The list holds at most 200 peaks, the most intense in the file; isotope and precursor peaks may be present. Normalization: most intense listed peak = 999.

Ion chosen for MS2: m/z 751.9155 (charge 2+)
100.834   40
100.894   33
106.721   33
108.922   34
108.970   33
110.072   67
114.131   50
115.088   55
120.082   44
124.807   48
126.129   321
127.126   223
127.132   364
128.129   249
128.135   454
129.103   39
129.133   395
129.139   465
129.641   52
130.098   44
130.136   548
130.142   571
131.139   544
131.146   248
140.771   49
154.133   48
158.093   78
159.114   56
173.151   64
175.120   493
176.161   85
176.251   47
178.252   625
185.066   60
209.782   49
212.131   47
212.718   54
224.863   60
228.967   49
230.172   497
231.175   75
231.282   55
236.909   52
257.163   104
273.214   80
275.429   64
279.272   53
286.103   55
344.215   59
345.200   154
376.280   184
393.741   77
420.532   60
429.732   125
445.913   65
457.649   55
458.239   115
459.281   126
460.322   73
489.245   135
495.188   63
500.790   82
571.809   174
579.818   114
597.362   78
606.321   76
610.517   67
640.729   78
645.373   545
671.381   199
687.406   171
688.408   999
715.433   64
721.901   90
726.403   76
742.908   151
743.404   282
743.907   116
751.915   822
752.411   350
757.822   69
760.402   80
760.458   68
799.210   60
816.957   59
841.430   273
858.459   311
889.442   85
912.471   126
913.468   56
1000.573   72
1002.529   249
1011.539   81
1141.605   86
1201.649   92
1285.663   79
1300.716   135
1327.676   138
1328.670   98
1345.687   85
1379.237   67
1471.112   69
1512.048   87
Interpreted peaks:
126.129: reporter ion
127.126: reporter ion
127.132: reporter ion
128.129: reporter ion
128.135: reporter ion
129.133: reporter ion
129.139: reporter ion
130.136: reporter ion
130.142: reporter ion
131.139: reporter ion
131.146: reporter ion
158.093: y1-NH3+
175.120: y1+
230.172: whole tag
231.175: whole tag iso1
257.163: y2-NH3+
345.200: b1+
429.732: b5++
458.239: y4-NH3+
571.809: b8++
579.818: y10++
597.362: b3-NH3+
606.321: b9-H2O++
645.373: y6+
726.403: b4-NH3+
742.908: parent-H2O++
743.404: parent-NH3++
743.907: parent-NH3++ iso1
751.915: parent++
752.411: parent++ iso1
760.402: y7+
841.430: b5-NH3+
858.459: b5+
889.442: y8+
912.471: b6-NH3+
913.468: b6-NH3+ iso1
1002.529: y9+
1011.539: b7-NH3+
1141.605: y10-NH3+
Candidate: (tmt)-DRLEDAVNSVR (0.99)
PTMs: a TMT 6/10/11-plex tag on the N-terminus; Elemental formula: C59[13C]4H108N19[15N]O22; Calculated monoisotopic mass: 1501.8052 Da; Precursor mass error: +7.5 ppm; Share of listed intensity explained: 63%; Backbone bonds with an ion: 7 of 10; Species: Desulfitobacterium hafniense; Observed mass: 1501.816 Da; Order taken from the database: A6-N8, S9-V10

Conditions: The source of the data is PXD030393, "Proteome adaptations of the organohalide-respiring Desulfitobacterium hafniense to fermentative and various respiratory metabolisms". Sampled organism(s): Desulfitobacterium hafniense DCB-2. Sample conditions: strain: DCB-2; material: cells; extract: OFF-Gel peptide fraction; fraction: 02. Digested with trypsin. The instrument in this experiment was Orbitrap Fusion Lumos; ions were fragmented by HCD.